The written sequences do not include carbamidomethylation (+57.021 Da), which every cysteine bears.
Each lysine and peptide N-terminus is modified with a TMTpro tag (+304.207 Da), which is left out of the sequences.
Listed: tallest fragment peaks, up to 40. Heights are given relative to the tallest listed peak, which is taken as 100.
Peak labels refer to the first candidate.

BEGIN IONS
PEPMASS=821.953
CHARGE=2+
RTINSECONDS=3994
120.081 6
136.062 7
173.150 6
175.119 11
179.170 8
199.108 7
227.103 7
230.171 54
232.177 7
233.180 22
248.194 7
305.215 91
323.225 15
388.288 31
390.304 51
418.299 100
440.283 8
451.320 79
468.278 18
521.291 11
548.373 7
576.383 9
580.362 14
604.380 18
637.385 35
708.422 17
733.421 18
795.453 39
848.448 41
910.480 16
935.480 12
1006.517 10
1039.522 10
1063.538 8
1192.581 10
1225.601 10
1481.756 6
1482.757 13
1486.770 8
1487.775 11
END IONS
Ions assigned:
305.22: cleaved tag
390.30: a1
418.30: b1
451.32: y1
576.38: a2
580.36: y2
604.38: b2
637.39: y3
708.42: y4
733.42: b3
795.45: y5
848.45: b4
910.48: y6
935.48: b5
1006.52: b6
1039.52: y7
1063.54: b7
1192.58: b8
1225.60: y8
Candidate: LWEDSAGEK (prob. 99%)
Chemical formula: C61[13C]14H117N13[15N]4O23
Bonds covered: 8 of 8
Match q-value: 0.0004
Protein match: Protein polybromo-1 (Pbrm1, Q8BSQ9)

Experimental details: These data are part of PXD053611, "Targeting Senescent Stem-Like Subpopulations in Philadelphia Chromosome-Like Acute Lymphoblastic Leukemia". The sample under study is from Mus musculus. Cells were lysed, digested, desalted and labelled with TMT16, then pooled. The pool was separated by high-pH HPLC into 40 fractions concatenated to 20. Phosphopeptides were enriched with TiO2 and analysed on a Q Exactive HF. Conditions of this sample: run type: fraction series; material: leukemia cells from xenograft; health: CRLF2-rearranged Ph-like B-cell acute lymphoblastic leukemia; treatment: ruxolitinib in vivo; extract: TiO2 phosphopeptide enrichment; mixed channels: ruxolitinib 0, 3, 7, 28, 56 days in two xenograft models; fraction: 13. Cleaved with trypsin. Mass spectrometer Q Exactive HF, fragmentation HCD.